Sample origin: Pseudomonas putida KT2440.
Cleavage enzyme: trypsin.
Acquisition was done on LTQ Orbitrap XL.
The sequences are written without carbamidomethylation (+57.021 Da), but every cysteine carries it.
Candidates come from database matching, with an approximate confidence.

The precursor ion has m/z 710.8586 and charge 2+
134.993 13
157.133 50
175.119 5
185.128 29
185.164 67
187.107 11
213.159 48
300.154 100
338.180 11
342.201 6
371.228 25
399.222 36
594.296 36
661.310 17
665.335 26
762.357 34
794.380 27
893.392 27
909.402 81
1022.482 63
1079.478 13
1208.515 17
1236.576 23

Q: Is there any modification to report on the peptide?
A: Negative.

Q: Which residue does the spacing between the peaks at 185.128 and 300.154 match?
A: They sit 115.026 apart, and that matches aspartate (D) (residue mass 115.027).

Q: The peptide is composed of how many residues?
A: 13 residues in total.

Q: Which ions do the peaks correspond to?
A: b3 at 300.15, y8 at 909.40, y9 at 1022.48, a2 at 157.13, b4 at 399.22, y5 at 594.30, b2 at 185.13, y7 at 794.38, y6 at 665.34, a4 at 371.23, y11 at 1236.58, y1 at 175.12

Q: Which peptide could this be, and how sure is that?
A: {"AIDVIDEAGAYQR": 0.99}
Likely interfering peptide: LVEWMTGEEAQK, charge 2, m/z 710.84; its peaks: b2 at 213.16, b3 at 342.20, y6 at 661.31, y7 at 762.36, y9 at 1079.48, y10 at 1208.52